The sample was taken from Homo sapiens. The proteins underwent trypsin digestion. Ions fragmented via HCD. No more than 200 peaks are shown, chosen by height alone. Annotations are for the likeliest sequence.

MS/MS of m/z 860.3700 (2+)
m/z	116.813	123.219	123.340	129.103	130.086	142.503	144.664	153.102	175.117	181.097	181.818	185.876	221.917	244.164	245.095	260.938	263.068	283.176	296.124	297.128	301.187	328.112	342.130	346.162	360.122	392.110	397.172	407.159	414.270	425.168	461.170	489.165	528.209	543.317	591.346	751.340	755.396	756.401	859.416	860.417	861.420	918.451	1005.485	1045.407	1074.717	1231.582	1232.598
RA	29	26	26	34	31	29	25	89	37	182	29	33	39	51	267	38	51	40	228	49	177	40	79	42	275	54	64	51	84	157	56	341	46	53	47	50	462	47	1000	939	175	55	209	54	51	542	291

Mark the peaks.
129.103: y1-H2O+; 130.086: y1-NH3+; 181.097: b2-CH4SO+; 244.164: y2+; 245.095: b2+; 263.068: M[Oxidation]D internal; 283.176: y3-H2O+; 296.124: b3-CH4SO+; 297.128: b3-CH4SO+ iso1; 301.187: y3+; 342.130: DEP internal; 360.122: b3+; 392.110: M[Oxidation]DE internal; 414.270: y4+; 425.168: b4-CH4SO+; 461.170: a4+; 489.165: b4+; 543.317: y5+; 755.396: y7+; 756.401: y7+ iso1; 918.451: y8+; 1005.485: y9+; 1231.582: y11+

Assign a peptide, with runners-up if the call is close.
PM[Oxidation]DEPESYPDEIGPK
P(correct): 90%

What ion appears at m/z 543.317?
It is y5+ at m/z 543.317: the last 5 residues (EIGPK), charge 1+.

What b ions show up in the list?
b2, b3 and b4.